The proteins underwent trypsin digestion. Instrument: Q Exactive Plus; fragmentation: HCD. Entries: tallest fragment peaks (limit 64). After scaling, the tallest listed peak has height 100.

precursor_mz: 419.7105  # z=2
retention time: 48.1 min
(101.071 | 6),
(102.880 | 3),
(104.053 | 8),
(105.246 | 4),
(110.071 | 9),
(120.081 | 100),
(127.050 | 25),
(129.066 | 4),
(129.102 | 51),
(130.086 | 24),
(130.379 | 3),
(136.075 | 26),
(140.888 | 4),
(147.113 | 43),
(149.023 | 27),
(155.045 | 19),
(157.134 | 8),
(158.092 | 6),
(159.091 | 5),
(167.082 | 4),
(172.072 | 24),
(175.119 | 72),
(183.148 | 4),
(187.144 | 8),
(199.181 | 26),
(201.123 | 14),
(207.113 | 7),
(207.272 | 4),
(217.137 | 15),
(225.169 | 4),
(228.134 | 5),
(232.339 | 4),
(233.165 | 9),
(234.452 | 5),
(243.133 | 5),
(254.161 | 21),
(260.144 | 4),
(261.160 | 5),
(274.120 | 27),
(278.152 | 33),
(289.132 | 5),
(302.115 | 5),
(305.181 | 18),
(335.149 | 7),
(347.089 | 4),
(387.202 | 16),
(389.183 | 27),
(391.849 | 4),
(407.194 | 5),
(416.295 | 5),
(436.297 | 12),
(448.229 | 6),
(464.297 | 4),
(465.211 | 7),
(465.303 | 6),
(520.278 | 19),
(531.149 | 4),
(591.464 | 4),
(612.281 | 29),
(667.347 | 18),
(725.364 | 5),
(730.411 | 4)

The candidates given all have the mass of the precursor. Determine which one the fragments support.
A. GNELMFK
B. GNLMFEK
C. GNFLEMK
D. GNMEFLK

C; GNFLEMK. Series b and y, matched ions: 3 for A, 3 for B, 6 for C and 3 for D.

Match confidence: 99%
Ion assignments:
ion	m/z
y(1)	147.113
y(2)	278.152
y(3)	407.194
y(4)	520.278
y(5)	667.347
b(2)	172.072
y(1)-H2O	129.102
y(1)-NH3	130.086
y(2)-H2O	260.144
y(3)-H2O	389.183
b(2)-NH3	155.045
b(3)-NH3	302.115
M immonium	104.053
F immonium	120.081
Probably co-isolated: LIFC[Carbamidomethyl]TGK [z=2] - y(3) 305.181, y(4) 465.211, y(5) 612.281, y(6) 725.364